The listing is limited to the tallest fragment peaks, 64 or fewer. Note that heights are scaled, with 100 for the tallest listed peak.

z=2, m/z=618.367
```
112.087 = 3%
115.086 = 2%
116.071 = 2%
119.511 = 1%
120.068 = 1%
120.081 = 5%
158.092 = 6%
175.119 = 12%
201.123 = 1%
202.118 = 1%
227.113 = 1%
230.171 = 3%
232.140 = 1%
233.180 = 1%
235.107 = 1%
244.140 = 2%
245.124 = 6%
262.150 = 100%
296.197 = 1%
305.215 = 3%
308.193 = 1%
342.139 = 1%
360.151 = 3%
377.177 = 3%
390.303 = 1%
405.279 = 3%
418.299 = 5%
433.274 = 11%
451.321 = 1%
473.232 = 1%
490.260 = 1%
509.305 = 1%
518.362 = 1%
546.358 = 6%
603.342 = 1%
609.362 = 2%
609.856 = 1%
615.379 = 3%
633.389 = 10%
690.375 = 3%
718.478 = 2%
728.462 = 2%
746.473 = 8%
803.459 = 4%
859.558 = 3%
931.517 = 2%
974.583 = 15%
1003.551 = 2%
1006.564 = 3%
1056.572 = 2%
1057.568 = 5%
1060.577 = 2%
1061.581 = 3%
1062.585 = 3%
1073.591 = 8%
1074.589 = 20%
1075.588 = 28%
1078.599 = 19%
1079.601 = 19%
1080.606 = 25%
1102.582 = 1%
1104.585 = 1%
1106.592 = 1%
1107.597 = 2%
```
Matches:
- [+304.2071]-QLSLLDSR	0.99
Elemental formula: C47[13C]7H95N13[15N]2O17 | Bonds covered: 7 of 7 | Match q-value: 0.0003 | Organism: Homo sapiens | Neutral mass: 1234.719 Da
Fragment matches:
imm R-NH3: 112.09
y(1)-NH3: 158.09
y(1): 175.12
LS internal: 201.12
y(2)-H2O: 244.14
y(2)-NH3: 245.12
y(2): 262.15
whole tag: 305.22
y(3)-NH3: 360.15
y(3): 377.18
a(1): 405.28
b(1): 433.27
y(4)-NH3: 473.23
y(4): 490.26
a(2): 518.36
b(2): 546.36
y(5): 603.34
precursor-H2O(2+): 609.36
precursor-NH3(2+): 609.86
b(3)-H2O: 615.38
b(3): 633.39
y(6): 690.38
a(4): 718.48
b(4)-H2O: 728.46
b(4): 746.47
y(7): 803.46
b(5): 859.56
b(6): 974.58

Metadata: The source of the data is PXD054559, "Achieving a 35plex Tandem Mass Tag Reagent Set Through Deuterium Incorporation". Sampled organism(s): Homo sapiens. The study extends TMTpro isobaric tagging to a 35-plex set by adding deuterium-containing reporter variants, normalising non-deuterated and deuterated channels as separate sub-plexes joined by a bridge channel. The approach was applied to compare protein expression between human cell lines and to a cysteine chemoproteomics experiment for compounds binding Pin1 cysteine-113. Recorded for this sample: material: cells. Proteolysis was carried out with trypsin. Fragmentation mode: HCD.